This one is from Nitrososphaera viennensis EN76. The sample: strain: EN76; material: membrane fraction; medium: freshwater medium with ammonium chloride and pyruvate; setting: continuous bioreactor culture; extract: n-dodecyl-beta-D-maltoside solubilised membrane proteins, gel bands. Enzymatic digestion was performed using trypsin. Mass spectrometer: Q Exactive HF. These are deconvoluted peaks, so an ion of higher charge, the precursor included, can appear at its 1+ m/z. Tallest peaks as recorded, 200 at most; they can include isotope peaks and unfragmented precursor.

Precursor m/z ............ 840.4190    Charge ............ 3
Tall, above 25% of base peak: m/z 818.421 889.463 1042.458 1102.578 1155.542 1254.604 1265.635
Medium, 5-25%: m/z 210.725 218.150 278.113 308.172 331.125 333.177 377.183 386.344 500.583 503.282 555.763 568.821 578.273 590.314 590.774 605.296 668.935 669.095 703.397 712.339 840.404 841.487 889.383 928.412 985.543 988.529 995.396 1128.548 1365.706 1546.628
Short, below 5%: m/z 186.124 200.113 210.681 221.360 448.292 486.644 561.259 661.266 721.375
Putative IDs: {"GLHPSGYTDNIVYNVADLSGLDAK": "firm, 99%"}
Elemental formula: C111H171N29O38 | Precursor mass error: +0.5 ppm | Share of listed intensity explained: 76% | Bonds covered: 15 of 23 | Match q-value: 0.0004 | Organism: Nitrososphaera viennensis | Residues whose order the peaks leave open: G1-H3, P4-Y7, T8-D9, G20-L21, A23-K24
Assigned peaks: 218.150 [y2], 278.113 [internal-YN], 308.172 [b3], 331.125 [internal-TDN], 333.177 [y3], 377.183 [internal-VYN], 503.282 [y5], 578.273 [b11++], 590.314 [y6], 703.397 [y7], 712.339 [b7], 818.421 [y8], 889.463 [y9], 928.412 [b9], 988.529 [y10], 1042.458 [b10], 1102.578 [y11], 1155.542 [b11], 1254.604 [b12], 1265.635 [y12]